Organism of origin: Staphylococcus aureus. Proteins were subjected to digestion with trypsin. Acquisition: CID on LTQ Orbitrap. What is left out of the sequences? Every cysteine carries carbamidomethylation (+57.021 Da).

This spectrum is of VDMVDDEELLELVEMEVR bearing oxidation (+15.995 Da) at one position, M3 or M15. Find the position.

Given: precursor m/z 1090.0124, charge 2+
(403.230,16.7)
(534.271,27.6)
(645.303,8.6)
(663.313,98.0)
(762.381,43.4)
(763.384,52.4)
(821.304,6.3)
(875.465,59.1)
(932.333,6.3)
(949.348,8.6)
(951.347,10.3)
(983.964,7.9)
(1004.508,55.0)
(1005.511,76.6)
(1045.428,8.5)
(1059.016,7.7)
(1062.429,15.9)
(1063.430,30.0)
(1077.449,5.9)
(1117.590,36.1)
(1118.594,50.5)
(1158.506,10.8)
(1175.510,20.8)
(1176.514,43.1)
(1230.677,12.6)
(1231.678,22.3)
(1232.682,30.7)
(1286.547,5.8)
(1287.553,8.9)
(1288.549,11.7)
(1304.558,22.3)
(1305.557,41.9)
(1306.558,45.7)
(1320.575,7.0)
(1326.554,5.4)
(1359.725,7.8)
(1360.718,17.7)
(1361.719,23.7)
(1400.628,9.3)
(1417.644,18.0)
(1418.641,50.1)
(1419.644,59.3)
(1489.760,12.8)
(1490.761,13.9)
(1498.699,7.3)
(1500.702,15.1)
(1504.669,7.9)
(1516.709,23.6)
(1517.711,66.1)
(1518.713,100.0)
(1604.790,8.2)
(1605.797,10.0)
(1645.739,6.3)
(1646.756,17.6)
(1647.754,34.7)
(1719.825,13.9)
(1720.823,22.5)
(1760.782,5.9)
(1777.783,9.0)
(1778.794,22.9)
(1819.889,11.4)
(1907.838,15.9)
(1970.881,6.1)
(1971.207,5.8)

The evidence from y5 at 663.313, y7 at 875.465 and y8 at 1004.508 fits M3 and not M15. Site = M3; peptide = VDM[Oxidation]VDDEELLELVEMEVR.

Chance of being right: 99%
Peak identities: 403.230: y3, 534.271: y4, 645.303: y5-18, 663.313: y5, 762.381: y6, 875.465: y7, 949.348: b8, 1004.508: y8, 1062.429: b9, 1117.590: y9, 1175.510: b10, 1230.677: y10, 1286.547: b11-18, 1287.553: b11-18 13C, 1288.549: b11-18 13C2, 1304.558: b11, 1359.725: y11, 1417.644: b12, 1498.699: b13-18, 1516.709: b13, 1645.739: b14